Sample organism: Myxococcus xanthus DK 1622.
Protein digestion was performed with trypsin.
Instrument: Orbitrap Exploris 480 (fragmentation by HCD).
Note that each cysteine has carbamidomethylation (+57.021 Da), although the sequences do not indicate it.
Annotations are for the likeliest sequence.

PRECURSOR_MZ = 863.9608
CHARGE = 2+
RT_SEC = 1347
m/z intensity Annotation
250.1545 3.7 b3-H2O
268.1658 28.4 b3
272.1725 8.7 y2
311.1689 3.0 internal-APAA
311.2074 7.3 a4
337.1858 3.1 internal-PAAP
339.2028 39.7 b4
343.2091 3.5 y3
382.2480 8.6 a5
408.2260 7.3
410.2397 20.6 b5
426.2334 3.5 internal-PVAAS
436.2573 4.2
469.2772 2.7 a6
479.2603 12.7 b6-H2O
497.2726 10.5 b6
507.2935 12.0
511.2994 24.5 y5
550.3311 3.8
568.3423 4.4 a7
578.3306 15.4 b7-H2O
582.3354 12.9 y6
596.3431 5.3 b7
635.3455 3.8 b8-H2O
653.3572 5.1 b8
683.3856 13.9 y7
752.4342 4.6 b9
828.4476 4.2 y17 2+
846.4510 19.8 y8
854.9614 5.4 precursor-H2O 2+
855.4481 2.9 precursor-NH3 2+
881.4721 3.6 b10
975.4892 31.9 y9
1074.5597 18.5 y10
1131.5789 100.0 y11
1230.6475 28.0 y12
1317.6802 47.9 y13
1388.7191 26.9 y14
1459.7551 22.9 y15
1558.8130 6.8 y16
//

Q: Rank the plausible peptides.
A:
- APVAASVGVEYTAPAAPR | firm

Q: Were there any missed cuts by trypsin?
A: Missed sites: 0.

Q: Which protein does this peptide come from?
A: Biotin carboxyl carrier protein of acetyl-CoA carboxylase (accB, Q1D0B8), residues 79 to 96.

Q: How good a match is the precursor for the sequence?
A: Calc. m/z 863.9598, error +1.2 ppm.

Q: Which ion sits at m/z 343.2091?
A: At m/z 343.2091: y3, corresponding to the last 3 residues (APR), charge 1+.